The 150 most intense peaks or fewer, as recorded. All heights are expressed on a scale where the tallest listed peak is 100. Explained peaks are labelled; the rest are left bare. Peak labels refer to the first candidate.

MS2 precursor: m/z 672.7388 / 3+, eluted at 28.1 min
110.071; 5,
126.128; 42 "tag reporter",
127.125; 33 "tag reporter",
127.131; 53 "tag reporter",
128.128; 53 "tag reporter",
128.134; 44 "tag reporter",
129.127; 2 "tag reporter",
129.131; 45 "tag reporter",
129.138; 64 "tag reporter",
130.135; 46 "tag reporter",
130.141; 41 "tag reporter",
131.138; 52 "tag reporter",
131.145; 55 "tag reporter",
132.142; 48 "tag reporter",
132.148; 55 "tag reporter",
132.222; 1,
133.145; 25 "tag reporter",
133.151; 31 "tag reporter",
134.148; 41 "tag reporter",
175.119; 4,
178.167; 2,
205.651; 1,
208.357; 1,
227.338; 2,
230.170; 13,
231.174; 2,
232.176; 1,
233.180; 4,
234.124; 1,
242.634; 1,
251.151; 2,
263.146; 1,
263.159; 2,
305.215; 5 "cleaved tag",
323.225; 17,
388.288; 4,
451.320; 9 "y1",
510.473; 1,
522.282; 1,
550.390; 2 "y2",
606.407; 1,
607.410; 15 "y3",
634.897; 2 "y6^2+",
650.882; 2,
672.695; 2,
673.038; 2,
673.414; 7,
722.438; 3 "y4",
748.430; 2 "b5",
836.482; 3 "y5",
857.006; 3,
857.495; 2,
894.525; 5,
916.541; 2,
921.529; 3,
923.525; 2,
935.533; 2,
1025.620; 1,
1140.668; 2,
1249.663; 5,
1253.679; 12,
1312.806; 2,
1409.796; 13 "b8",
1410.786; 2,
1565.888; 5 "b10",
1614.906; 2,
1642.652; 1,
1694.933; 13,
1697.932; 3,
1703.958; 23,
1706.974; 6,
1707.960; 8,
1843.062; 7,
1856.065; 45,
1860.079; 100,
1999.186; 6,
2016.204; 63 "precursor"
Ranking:
1. SGGNK[TMTpro]K[TMTpro]NDGVK[TMTpro]	strong, 90%
Modifications: a TMTpro tag on K5, a TMTpro tag on K6 and a TMTpro tag on K11 | Calculated monoisotopic mass: 2015.1945 Da | Mass error: +0.0 ppm | Share of listed intensity explained: 72% | Protein: Calcium/calmodulin-dependent protein kinase type II subunit alpha (Camk2a, P11275) | Precursor neutral mass: 2015.195 Da | Order not fixed by the main ion series: S1-K5

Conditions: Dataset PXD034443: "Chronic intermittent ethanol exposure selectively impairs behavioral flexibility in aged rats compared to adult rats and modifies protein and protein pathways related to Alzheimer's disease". Taxonomy: Rattus norvegicus. Hippocampus homogenized in 8 M urea/HEPES by sonication, reduced with TCEP, alkylated with iodoacetamide, trypsin digested; TMTpro labelled, fractionated, phosphopeptides enriched for phospho runs; analysed on Q Exactive HF. The digesting enzyme was trypsin. The peptides were measured on Q Exactive HF.